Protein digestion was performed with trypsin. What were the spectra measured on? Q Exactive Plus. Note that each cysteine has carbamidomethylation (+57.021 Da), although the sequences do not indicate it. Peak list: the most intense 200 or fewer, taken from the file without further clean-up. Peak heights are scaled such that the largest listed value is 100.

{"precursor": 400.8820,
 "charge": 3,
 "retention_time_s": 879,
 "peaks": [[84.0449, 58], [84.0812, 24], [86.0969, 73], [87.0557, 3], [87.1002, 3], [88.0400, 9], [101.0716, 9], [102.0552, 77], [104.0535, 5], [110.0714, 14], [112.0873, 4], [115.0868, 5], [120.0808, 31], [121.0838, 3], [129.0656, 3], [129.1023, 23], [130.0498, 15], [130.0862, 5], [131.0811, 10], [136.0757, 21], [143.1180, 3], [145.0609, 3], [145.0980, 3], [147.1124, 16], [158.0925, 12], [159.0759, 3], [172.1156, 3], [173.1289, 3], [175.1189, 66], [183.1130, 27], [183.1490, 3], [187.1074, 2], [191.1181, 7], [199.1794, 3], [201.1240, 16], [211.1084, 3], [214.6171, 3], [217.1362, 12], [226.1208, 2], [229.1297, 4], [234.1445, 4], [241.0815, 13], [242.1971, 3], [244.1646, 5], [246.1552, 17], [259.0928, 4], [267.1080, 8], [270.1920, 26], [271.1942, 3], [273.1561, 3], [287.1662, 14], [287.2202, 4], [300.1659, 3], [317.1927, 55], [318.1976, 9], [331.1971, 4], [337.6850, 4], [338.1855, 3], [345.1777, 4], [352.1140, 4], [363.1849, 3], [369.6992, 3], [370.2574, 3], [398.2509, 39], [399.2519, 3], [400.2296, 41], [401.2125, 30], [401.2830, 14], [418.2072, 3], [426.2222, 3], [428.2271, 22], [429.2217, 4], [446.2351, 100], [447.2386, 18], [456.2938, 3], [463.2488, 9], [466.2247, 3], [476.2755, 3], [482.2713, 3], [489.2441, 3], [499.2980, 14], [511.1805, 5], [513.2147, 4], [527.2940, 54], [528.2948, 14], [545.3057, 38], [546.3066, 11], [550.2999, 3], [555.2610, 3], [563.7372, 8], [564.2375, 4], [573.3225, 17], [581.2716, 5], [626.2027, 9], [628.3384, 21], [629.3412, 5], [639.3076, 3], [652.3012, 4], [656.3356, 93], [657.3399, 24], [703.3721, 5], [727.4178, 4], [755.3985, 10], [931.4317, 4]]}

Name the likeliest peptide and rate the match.
- RLQEEVEAAR | very high

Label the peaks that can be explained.
84.0449  Imm-E-H2O
86.0969  Imm-L/I
87.1002  Imm-L/I M+1
101.0716  Imm-Q
102.0552  Imm-E
112.0873  Imm-R-NH3
158.0925  y1-NH3
175.1189  y1
191.1181  b3-NH3++
214.6171  y4-H2O++
229.1297  y2-NH3
241.0815  int(EE-H2O)
242.1971  a2
246.1552  y2
259.0928  int(EE)
270.1920  b2
271.1942  b2 M+1
273.1561  y5++
300.1659  y3-NH3
317.1927  y3
318.1976  y3 M+1
370.2574  a3
398.2509  b3
399.2519  b3 M+1
428.2271  y4-H2O
446.2351  y4
447.2386  y4 M+1
466.2247  y8++
499.2980  a4
527.2940  b4
528.2948  b4 M+1
545.3057  y5
546.3066  y5 M+1
628.3384  a5
629.3412  a5 M+1
639.3076  b5-NH3
656.3356  b5
657.3399  b5 M+1
755.3985  b6

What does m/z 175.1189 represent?
The ion y1 accounts for m/z 175.1189: the last residue (R), charge 1+.

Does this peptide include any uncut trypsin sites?
The missed-cleavage count is 1, with no cut after R1.